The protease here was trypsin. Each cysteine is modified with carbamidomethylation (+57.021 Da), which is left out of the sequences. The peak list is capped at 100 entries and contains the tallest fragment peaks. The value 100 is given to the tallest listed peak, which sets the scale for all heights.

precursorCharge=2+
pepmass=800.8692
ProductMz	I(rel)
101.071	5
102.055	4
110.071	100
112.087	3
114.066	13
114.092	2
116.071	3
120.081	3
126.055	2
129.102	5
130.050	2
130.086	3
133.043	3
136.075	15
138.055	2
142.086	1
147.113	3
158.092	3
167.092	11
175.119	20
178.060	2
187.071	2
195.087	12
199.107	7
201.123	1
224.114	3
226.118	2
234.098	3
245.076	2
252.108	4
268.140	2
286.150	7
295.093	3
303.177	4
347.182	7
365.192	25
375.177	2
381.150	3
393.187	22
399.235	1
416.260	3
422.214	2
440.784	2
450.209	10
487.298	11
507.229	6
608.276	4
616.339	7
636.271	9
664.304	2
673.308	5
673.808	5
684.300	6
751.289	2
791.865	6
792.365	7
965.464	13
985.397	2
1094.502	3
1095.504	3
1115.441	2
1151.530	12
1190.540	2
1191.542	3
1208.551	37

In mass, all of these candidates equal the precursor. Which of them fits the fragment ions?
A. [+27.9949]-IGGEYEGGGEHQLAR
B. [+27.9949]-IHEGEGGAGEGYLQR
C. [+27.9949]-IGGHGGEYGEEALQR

It's C: [+27.9949]-IGGHGGEYGEEALQR. Matches among the b and y ions: 5 for A, 4 for B and 17 for C.

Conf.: fairly high
Fragment ions: y1 = 175.119 | y2 = 303.177 | y3 = 416.260 | y4 = 487.298 | y5 = 616.339 | y8 = 965.464 | y9 = 1094.502 | y10 = 1151.530 | y11 = 1208.551 | y12++ = 673.308 | b1 = 142.086 | b2 = 199.107 | b4 = 393.187 | b5 = 450.209 | b6 = 507.229 | b7 = 636.271 | b10 = 985.397 | y1-NH3 = 158.092 | y2-NH3 = 286.150 | y3-NH3 = 399.235 | y11-H2O = 1190.540 | y12-H2O++ = 664.304 | b4-H2O = 375.177 | a1 = 114.092 | a4 = 365.192 | a5 = 422.214 | a7 = 608.276 | p-H2O++ = 791.865 | GH-CO internal = 167.092 | GE internal = 187.071 | GH internal = 195.087 | GGH internal = 252.108 | HGGE internal = 381.150 | immonium Q = 101.071 | immonium E = 102.055 | immonium H = 110.071 | immonium R-NH3 = 112.087 | immonium Y = 136.075 | y12++ M+1 = 673.808 | p-H2O++ M+1 = 792.365 | y9 M+1 = 1095.504 | y11-H2O M+1 = 1191.542